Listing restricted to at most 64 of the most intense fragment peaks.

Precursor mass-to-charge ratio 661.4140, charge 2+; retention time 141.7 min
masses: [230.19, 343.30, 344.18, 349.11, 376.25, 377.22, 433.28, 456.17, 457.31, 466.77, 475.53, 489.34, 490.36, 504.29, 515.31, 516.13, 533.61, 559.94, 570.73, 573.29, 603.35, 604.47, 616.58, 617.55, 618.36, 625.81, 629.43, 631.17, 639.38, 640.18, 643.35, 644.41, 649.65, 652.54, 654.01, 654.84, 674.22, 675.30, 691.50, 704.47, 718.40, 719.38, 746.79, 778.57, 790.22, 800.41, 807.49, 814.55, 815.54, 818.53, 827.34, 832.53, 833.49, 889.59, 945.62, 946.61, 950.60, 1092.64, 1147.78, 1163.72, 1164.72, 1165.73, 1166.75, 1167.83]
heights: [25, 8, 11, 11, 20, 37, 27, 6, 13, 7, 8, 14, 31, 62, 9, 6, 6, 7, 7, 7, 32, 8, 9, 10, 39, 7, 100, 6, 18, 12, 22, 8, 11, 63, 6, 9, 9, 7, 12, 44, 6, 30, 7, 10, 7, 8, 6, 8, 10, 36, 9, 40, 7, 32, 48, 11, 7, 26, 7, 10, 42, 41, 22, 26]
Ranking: {"(+229.16)-FLQTVAGK(+229.16)": 0.99}
PTMs: a TMT 6/10/11-plex tag on the N-terminus and a TMT 6/10/11-plex tag on K8
Bonds covered: 7 of 7
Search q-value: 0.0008
From protein: Microsomal triglyceride transfer protein large subunit (Mttp, D4A1W8)
Position in protein: 242-249
Observed mass: 1320.813 Da
Specificity: one end was not made by the enzyme
Order not fixed by the main ion series: none
Fragment matches:
- precursor-H2O 2+, 652.54
- y3, 504.29
- y7, 945.62
- y5, 704.47
- y6, 832.53
- b3, 618.36
- b1, 377.22
- b5, 818.53
- b6, 889.59
- y4, 603.35
- b2, 490.36
- b4, 719.38
- y2, 433.28
- y1, 376.25
- a1, 349.11
- y6-NH3, 815.54
- y4 iso1, 604.47
- y6-H2O, 814.55
- b5-H2O, 800.41
- y6 iso1, 833.49

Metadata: Sample: Rattus norvegicus. Sample conditions: strain: Han Wistar (RjHan:WI); time: 12 weeks on diet; diet: CDAA and CSAA animals mixed in one TMT plex. Proteins were digested with trypsin. MS instrument: Orbitrap Fusion Lumos | fragmentation: CID. Fragment tolerance: 0.5 m/z.